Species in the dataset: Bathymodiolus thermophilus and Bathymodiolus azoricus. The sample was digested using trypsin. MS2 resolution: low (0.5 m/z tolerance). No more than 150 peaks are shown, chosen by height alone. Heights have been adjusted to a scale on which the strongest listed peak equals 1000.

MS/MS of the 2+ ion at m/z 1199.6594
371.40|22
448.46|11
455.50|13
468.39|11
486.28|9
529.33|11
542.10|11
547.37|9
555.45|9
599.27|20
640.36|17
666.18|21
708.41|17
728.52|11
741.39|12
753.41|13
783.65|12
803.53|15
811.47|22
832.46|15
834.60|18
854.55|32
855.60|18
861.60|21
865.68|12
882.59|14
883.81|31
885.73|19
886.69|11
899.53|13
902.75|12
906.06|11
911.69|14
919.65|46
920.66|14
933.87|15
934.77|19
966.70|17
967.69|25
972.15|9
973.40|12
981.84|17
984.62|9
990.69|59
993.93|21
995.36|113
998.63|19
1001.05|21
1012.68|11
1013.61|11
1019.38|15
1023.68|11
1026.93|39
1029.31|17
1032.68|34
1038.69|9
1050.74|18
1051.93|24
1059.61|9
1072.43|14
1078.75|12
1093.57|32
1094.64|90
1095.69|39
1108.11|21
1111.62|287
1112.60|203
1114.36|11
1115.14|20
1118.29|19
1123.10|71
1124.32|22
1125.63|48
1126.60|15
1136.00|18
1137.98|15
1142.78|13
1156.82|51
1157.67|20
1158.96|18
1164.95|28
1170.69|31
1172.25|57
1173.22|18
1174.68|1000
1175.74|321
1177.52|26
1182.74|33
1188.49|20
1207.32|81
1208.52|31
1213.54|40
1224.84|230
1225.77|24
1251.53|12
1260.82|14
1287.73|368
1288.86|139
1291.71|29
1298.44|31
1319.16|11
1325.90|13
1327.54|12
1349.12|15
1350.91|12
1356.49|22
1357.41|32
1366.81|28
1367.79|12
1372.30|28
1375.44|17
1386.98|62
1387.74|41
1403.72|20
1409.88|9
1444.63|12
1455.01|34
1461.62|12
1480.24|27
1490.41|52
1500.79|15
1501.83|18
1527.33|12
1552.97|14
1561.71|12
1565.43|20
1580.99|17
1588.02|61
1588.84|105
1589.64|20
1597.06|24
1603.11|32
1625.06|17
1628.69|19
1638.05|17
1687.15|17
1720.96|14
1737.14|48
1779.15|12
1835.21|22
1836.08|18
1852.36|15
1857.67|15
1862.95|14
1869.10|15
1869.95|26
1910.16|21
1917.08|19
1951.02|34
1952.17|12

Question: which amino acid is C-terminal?
K = lysine.

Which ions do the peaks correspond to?
811.47 = b7 | 919.65 = y9 | 920.66 = y9 isotope | 990.69 = y10 | 995.36 = b9-NH3 | 1094.64 = b10-NH3 | 1095.69 = b10-NH3 isotope | 1111.62 = b10 | 1112.60 = b10 isotope | 1156.82 = y12-H2O | 1174.68 = y12 | 1175.74 = y12 isotope | 1224.84 = b11 | 1225.77 = b11 isotope | 1287.73 = y13 | 1288.86 = y13 isotope | 1386.98 = y14 | 1588.02 = y16 | 1737.14 = b17 | 1835.21 = b18-NH3 | 1836.08 = b18-NH3 isotope | 1951.02 = b19 | 1952.17 = b19 isotope

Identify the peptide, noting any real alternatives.
LVIEQEVSNVLPSASAVDVITSK - 0.99

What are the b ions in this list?
b7, b10, b11, b17 and b19.

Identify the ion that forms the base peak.
m/z 1174.68 is identified as y12, representing the last 12 residues (PSASAVDVITSK), charge 1+.